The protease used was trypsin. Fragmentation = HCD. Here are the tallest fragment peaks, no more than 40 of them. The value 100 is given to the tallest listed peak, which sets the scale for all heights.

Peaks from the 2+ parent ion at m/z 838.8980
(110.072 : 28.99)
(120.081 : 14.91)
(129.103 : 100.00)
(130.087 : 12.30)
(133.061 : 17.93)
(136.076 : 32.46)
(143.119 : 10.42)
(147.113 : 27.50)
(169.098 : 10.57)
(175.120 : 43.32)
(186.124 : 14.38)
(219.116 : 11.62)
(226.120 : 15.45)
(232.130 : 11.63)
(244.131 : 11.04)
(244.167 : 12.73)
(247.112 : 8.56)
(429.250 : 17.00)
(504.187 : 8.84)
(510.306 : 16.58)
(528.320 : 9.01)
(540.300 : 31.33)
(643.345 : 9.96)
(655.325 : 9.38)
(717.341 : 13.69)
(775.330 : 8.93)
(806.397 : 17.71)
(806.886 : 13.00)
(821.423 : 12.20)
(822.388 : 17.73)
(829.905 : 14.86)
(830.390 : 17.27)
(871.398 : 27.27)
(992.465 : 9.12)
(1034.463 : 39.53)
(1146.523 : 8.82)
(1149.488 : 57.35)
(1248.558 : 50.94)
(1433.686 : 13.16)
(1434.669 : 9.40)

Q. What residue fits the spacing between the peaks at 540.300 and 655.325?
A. The difference is 115.025, which corresponds to aspartate (D), residue mass 115.027.

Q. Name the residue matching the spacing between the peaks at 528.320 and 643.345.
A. The residue matching the gap of 115.025 is aspartate (D), residue mass 115.027.

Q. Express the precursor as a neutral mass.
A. Mass (neutral) 1675.781 Da, computed as (m/z − 1.00728) × 2.

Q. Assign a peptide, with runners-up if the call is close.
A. KDGKVDYSEDFFAR
Est. probability: 99%

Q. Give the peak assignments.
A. 1149.488: y9+, 1248.558: y10+, 175.120: y1+, 1034.463: y8+, 136.076: immonium Y, 540.300: y4+, 871.398: y7+, 830.390: parent-NH3++, 429.250: b4+, 510.306: b5-H2O+, 226.120: b2-H2O+, 120.081: immonium F, 829.905: parent-H2O++, 186.124: int. GK, 717.341: y12++, 1433.686: y12+, 219.116: int. FA, 244.131: b2+, 643.345: b6+, 655.325: y5+, 528.320: b5+